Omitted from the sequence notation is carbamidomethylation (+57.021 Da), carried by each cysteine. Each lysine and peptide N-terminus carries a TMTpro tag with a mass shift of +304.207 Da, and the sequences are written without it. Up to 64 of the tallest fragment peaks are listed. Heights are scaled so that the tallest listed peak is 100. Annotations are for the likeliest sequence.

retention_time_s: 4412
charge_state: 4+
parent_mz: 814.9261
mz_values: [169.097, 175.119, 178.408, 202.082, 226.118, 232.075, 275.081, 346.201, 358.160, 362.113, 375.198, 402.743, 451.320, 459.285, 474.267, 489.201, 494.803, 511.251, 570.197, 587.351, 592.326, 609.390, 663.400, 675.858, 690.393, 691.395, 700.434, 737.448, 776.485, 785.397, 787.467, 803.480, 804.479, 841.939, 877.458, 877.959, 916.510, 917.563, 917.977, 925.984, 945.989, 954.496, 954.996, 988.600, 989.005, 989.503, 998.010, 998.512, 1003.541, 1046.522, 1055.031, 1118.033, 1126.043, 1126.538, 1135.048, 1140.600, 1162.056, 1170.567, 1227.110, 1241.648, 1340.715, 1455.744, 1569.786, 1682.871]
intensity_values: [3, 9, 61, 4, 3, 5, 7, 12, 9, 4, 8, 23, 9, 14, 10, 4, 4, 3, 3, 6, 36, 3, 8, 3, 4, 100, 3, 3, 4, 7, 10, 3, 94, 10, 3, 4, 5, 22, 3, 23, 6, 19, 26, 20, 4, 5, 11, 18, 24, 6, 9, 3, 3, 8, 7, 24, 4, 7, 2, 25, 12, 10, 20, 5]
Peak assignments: 175.119 = y1, 375.198 = y3, 474.267 = y4, 587.351 = y5, 700.434 = y6, 787.467 = y7, 916.510 = y8, 1003.541 = y9, 1140.600 = y10, 1241.648 = y11, 1340.715 = y12, 1455.744 = y13, 1569.786 = y14, 785.397 = y14^2+, 1682.871 = y15, 841.939 = y15^2+, 877.458 = y16^2+, 925.984 = y17^2+, 954.496 = y18^2+, 998.010 = y19^2+, 1055.031 = y20^2+, 1135.048 = y21^2+, 1170.567 = y22^2+, 1227.110 = y23^2+, 592.326 = b3, 691.395 = b4, 804.479 = b5, 917.563 = b6, 988.600 = b7, 945.989 = y18-17^2+, 989.005 = y19-18^2+, 989.503 = y19-17^2+, 1046.522 = y20-17^2+, 1126.043 = y21-18^2+, 1126.538 = y21-17^2+, 1162.056 = y22-17^2+, 663.400 = a4, 776.485 = a5, 169.097 = int. PA, 202.082 = int. NS, 226.118 = int. GPA, 232.075 = int. AC, 275.081 = int. CN, 362.113 = int. CNS, 511.251 = int. PALND, 877.959 = y16^2+ iso1, 954.996 = y18^2+ iso1, 998.512 = y19^2+ iso1
Top hit: GTEVILACNSGPALNDVTHSESLIVAER
Certainty: 0.99
Bonds covered: 24 of 27 | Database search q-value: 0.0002 | Organism: Homo sapiens | Order not fixed by the main ion series: G1-E3, A26-E27

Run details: Sample from Homo sapiens. Sample details: strain: HCT116; material: cell lysate; extract: soluble fraction after 48-58 °C heat gradient; multiplexed treatments: water control, O-acetyl-ADP-ribose, ADP-ribose, nicotinamide, NAD, AMP (1 mM each). The peptides come from proteins digested with trypsin. The instrument was Orbitrap Fusion Lumos, and the fragmentation method was HCD.